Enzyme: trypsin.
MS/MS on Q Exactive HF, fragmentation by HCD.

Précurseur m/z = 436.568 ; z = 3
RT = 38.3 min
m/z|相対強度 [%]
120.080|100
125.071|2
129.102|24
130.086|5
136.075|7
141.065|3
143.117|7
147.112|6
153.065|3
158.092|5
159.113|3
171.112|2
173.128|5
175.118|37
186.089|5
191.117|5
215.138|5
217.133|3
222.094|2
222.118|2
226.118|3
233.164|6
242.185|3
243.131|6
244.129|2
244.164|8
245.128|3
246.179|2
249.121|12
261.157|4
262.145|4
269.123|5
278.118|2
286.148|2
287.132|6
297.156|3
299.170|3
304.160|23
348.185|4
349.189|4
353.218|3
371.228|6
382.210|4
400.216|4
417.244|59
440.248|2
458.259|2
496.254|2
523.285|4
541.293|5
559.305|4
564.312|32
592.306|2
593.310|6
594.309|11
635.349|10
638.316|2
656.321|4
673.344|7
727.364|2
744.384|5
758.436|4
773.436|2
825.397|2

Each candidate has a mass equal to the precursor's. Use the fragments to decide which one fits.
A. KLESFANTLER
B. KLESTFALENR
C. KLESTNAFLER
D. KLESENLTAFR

Result: C, KLESTNAFLER.

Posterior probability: 99%
Ions assigned: {"175.118": "y1", "304.160": "y2", "417.244": "y3", "564.312": "y4", "635.349": "y5", "242.185": "b2", "371.228": "b3", "458.259": "b4", "559.305": "b5", "673.344": "b6", "744.384": "b7", "158.092": "y1-NH3", "286.148": "y2-H2O", "287.132": "y2-NH3", "400.216": "y3-NH3", "353.218": "b3-H2O", "440.248": "b4-H2O", "541.293": "b5-H2O", "656.321": "b6-NH3", "727.364": "b7-NH3", "215.138": "int(LE-CO)", "233.164": "int(FL-CO)", "243.131": "int(LE)", "261.157": "int(FL)", "120.080": "immonium F"}